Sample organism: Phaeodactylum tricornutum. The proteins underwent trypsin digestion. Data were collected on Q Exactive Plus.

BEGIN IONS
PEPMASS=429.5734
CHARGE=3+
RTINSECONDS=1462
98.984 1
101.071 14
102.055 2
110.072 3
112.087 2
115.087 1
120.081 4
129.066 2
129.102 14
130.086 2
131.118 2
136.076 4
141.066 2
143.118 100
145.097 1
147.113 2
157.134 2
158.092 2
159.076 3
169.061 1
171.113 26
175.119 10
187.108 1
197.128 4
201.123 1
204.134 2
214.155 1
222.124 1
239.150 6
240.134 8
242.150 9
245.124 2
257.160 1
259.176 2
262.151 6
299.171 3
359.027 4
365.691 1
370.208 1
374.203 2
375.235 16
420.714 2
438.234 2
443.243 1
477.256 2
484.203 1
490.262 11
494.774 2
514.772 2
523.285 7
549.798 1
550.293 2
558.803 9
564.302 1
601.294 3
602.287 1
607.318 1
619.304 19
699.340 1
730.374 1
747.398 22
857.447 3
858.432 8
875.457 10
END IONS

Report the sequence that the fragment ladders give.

Precursor (3+) at m/z 429.5734: neutral mass 1285.698 Da.

y ladder from the C-terminus, baseline water + proton = 19.018:
y1 175.119: +156.101 = R
y2 262.151: +87.032 = S
y3 375.235: +113.084 = L/I
y4 490.262: +115.027 = D
y5 619.304: +129.042 = E
y6 747.398: +128.094 = K
y7 875.457: +128.059 = Q
What remains between the final y ion and the whole peptide (MH+)? 411.25 = a gap that this step does not resolve

b ladder, read from the N-terminal end, beginning with a proton (1.007):
b2 171.113: +170.106 = maybe A + V, or G + L/I; order not shown
b3 242.150: +71.037 = A
b4 299.171: +57.021 = G

Between the cleavages of b 299.171 and y 875.457, by the precursor mass: 113.08 = L/I

Putting the steps together: <gap 170.106>AGLQKEDLSR. This is not a full sequence. I and L are not distinguished.

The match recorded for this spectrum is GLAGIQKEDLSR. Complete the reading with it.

Gap 170.106 -> GL (170.106)
Peptide mass: 1285.699 Da (calculated).

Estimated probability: 99%
Ion assignments: {"immonium Q": 101.071, "immonium E": 102.055, "immonium R-NH3": 112.087, "int(AG)": 129.066, "a2": 143.118, "y1-NH3": 158.092, "b2": 171.113, "y1": 175.119, "int(LS)": 201.123, "a3": 214.155, "b3": 242.150, "y2-NH3": 245.124, "int(QK)": 257.160, "y2": 262.151, "b4": 299.171, "y6-NH3²⁺": 365.691, "int(AGIQ)": 370.208, "y6²⁺": 374.203, "y3": 375.235, "y7²⁺": 438.234, "y4": 490.262, "y8²⁺": 494.774, "y9-NH3²⁺": 514.772, "y9²⁺": 523.285, "y10-H2O²⁺": 549.798, "y10-NH3²⁺": 550.293, "y10²⁺": 558.803, "y5-H2O": 601.294, "y5": 619.304, "y6-NH3": 730.374, "y6": 747.398, "y7-H2O": 857.447, "y7-NH3": 858.432, "y7": 875.457}